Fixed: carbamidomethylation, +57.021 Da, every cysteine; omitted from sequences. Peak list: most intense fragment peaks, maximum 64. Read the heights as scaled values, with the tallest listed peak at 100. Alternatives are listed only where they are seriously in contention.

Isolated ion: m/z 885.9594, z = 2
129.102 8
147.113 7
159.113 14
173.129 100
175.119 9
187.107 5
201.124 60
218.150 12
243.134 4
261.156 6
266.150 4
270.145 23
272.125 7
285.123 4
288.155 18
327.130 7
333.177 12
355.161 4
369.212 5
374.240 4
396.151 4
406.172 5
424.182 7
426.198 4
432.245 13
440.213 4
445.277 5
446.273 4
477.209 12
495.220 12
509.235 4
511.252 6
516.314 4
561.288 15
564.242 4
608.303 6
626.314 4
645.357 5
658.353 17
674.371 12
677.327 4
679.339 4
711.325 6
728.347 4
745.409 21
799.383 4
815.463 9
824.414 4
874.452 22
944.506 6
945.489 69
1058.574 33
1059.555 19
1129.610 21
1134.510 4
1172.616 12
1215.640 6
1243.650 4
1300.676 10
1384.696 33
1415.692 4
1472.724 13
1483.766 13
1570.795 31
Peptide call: SISVN[Ammonia-loss]GTAIAEALEVDAK (leaning, 70%); or another sequence or form (doubtful, 30%)
Neutral mass: 1769.904 Da
Fragment matches: 173.129 a2, 945.489 y9, 201.124 b2, 1058.574 y10, 1384.696 y14, 1570.795 y16, 270.145 b3-18, 874.452 y8, 745.409 y7, 1129.610 y11, 288.155 b3, 561.288 y5, 159.113 internal SV-28, 432.245 y4, 1483.766 y15, 333.177 y3, 218.150 y2, 674.371 y6, 129.102 y1-18, 147.113 y1, 327.130 internal N[Ammonia-loss]GTA, 272.125 internal AEA, 187.107 internal SV, 369.212 b4-18, 243.134 internal LE, 355.161 internal VN[Ammonia-loss]GT

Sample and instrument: The sample was taken from Synechocystis sp. PCC 6803 substr. GT-I. Conditions of this sample: strain: PCC 6803 substrain GT-I; material: cells; medium: BG-11; setting: turbidostat photobioreactor, artificial day-night light regime, 7% CO2. Proteins were proteolysed with trypsin. Tandem mass spectra were obtained on Q Exactive HF by means of HCD fragmentation.